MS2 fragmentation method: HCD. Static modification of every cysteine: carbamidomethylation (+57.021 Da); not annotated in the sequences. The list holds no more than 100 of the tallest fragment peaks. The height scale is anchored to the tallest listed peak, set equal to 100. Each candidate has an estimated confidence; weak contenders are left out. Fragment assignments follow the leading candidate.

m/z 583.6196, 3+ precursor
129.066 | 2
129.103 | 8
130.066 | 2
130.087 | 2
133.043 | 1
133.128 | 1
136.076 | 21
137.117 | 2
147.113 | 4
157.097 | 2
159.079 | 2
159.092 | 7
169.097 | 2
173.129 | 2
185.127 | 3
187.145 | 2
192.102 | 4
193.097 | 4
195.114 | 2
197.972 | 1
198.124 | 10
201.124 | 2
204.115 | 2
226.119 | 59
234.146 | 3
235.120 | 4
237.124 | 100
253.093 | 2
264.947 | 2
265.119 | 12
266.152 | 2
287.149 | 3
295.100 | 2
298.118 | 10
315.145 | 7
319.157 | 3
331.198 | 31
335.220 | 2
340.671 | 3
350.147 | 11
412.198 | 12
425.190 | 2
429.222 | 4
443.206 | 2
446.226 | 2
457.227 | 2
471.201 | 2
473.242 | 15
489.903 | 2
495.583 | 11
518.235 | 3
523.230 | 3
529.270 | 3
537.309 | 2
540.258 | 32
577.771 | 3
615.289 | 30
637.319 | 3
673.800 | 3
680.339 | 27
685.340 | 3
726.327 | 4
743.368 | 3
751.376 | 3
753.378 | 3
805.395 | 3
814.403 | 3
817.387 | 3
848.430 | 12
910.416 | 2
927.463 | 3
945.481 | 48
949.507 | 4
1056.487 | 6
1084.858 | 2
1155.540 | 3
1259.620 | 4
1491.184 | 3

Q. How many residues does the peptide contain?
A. A total of 15 residues.

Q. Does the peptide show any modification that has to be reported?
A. The answer is no.

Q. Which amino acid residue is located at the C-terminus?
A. Lysine, K.

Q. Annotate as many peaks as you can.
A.
237.12,a2
226.12,int PQ
945.48,y9
540.26,int PQWQ
331.20,y3
615.29,int PPAPHD
680.34,y6
136.08,Y immonium
473.24,y9++
265.12,b2
412.20,int PQW
848.43,y8
350.15,int PHD
495.58,y13+++
198.12,int PQ-CO
129.10,y1-H2O
159.09,W immonium
315.15,int QW
1259.62,y11
235.12,int PH
147.11,y1
751.38,y7
340.67,y6++
234.15,y2
927.46,y9-H2O
518.24,int PAPHD
287.15,int QW-CO
685.34,y12-H2O++
443.21,int QWQ
253.09,int HD
195.11,int PP
446.23,y4
130.09,y1-NH3
157.10,y3-H2O++
266.15,int PPA
169.10,int PA

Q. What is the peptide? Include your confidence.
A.
* TYPQWQPPAPHDPSK, probability 99%